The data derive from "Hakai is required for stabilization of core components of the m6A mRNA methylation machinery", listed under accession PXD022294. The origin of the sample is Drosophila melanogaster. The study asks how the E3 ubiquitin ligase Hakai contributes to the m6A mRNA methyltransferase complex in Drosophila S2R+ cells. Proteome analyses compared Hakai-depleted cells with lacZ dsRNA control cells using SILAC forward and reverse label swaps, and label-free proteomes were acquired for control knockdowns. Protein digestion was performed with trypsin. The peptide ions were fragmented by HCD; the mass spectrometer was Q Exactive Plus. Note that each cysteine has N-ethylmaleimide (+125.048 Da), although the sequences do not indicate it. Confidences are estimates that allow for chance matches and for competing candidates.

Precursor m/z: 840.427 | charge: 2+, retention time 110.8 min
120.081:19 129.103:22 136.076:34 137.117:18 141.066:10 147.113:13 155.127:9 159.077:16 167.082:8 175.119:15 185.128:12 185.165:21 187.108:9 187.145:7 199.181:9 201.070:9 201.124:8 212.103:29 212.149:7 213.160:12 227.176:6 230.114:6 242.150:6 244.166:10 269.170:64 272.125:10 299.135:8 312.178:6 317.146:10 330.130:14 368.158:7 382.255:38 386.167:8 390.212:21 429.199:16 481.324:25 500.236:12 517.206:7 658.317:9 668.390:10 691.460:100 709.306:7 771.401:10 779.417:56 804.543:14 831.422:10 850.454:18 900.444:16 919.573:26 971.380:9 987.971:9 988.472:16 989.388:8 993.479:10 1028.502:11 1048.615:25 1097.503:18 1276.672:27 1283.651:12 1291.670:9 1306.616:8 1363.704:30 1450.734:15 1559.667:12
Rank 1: GTASSCEDIPIVIGGK[Label:13C(6)15N(2)] [very high]
Molecular formula: C65[13C]6H118N16[15N]2O26S
Monoisotopic mass: 1678.8327 Da
Bonds covered: 13 of 15
Species: Drosophila melanogaster
Precursor neutral mass: 1678.839 Da
Annotated peaks: y1-H2O = 137.12, b2-H2O = 141.07, y1 = 155.13, b2 = 159.08, IV-CO internal = 185.17, b3-H2O = 212.10, y2 = 212.15, IV internal = 213.16, b3 = 230.11, y3 = 269.17, b4-H2O = 299.14, b4 = 317.15, y4 = 382.26, b5-H2O = 386.17, y5 = 481.32, y7 = 691.46, y8 = 804.54, precursor-H2O++ = 831.42, y9 = 919.57, b9-H2O = 971.38, b9 = 989.39, y10 = 1048.62, y11 = 1276.67, y12 = 1363.70, y13 = 1450.73